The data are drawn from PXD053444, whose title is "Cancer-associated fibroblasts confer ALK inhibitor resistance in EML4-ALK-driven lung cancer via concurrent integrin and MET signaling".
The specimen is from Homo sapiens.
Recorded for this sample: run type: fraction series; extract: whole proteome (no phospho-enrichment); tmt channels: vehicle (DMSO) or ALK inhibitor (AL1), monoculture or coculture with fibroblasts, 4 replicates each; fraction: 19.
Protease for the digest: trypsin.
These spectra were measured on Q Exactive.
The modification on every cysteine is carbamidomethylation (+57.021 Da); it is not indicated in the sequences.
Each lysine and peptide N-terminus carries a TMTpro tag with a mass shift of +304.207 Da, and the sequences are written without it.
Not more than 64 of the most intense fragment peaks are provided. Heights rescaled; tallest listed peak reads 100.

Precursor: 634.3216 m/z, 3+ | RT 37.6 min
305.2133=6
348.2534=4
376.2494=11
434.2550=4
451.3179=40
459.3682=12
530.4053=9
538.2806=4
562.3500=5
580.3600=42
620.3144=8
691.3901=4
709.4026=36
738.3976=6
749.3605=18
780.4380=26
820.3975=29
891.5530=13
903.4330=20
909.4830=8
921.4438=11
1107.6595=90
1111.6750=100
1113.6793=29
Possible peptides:
1. EGEEATAEAEEK	high, 90%
Molecular formula: C67[13C]14H131N15[15N]4O32
Error: -6.8 ppm
Bonds covered: 10 of 11
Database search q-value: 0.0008
Protein: Protein flightless-1 homolog (FLII, Q13045)
Position in protein: 963-974
Measured neutral mass: 1899.943 Da
Identified fragments: 451.3179 is y1, 580.3600 is y2, 709.4026 is y3, 780.4380 is y4, 909.4830 is y5, 434.2550 is b1, 620.3144 is b3, 749.3605 is b4, 820.3975 is b5, 921.4438 is b6, 562.3500 is y2-H2O, 691.3901 is y3-H2O, 903.4330 is b6-H2O, 305.2133 is cleaved tag